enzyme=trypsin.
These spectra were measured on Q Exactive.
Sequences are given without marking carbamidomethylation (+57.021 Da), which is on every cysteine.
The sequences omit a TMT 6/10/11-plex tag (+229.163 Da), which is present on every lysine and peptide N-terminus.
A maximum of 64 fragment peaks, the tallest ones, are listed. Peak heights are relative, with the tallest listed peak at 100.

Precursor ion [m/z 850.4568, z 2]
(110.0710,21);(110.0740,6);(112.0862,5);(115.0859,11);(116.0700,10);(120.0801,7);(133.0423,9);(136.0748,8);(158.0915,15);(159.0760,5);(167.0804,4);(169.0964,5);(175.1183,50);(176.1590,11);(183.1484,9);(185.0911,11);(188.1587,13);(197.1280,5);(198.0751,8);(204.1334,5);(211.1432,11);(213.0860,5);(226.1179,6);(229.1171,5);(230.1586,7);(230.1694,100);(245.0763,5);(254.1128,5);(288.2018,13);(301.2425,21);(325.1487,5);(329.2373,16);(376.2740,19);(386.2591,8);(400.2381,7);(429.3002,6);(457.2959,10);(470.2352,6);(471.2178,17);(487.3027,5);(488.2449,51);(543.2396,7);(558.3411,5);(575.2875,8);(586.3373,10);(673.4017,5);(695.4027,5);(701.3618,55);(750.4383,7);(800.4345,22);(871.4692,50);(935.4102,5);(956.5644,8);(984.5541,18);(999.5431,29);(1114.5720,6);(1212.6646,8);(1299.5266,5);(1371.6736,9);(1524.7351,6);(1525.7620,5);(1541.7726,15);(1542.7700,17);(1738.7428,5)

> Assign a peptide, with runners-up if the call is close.
#1 VGAEN[Deamidated]VAIVEPSER, 0.99

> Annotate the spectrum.
175.1183 y1 | 488.2449 y4 | 999.5431 y9 | 1114.5720 y10 | 1371.6736 y13 | 329.2373 b1 | 386.2591 b2 | 457.2959 b3 | 586.3373 b4 | 701.3618 b5 | 800.4345 b6 | 871.4692 b7 | 984.5541 b8 | 1212.6646 b10 | 158.0915 y1-NH3 | 470.2352 y4-H2O | 471.2178 y4-NH3 | 301.2425 a1 | 429.3002 a3 | 558.3411 a4 | 956.5644 a8 | 167.0804 int PS-H2O | 185.0911 int PS | 229.1171 int VE | 245.0763 int EN[Deamidated] | 112.0862 Imm-R-NH3 | 230.1694 tag ion

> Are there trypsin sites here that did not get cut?
Count: 0.

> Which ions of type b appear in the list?
b1, b2, b3, b4, b5, b6, b7, b8 and b10.

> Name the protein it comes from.
Sulfide:quinone oxidoreductase, mitochondrial (SQOR, Q9Y6N5), residues 66 to 79.

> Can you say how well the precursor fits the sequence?
The error is 0.0 ppm relative to the theoretical m/z of 850.4568.